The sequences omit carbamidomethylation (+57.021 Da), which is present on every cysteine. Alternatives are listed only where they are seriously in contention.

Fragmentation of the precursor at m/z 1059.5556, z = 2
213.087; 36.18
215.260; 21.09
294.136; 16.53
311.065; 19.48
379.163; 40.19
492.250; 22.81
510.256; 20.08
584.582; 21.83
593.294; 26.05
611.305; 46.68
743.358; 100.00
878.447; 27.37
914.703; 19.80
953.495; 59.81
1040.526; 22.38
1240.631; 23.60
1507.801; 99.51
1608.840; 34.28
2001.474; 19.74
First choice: DPPSITPAVK[Lactyl]SPLPGPSEEK [toss-up]
Interpreted peaks:
y7: 743.358
y14: 1507.801
y9: 953.495
b6: 611.305
b4-H2O: 379.163
b2: 213.087
y15: 1608.840
b6-H2O: 593.294
y11: 1240.631
b5-H2O: 492.250
y10: 1040.526
b5: 510.256

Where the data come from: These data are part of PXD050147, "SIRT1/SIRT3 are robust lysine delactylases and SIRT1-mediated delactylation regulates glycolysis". This sample is of Homo sapiens origin. Sample conditions: strain: HepG2; material: cells; health: hepatoblastoma; genotype: SIRT1 knockout; extract: lysine lactylation peptide enrichment (pan anti-Kla). Digestion was done with trypsin. Fragmentation: HCD; instrument: Q Exactive HF.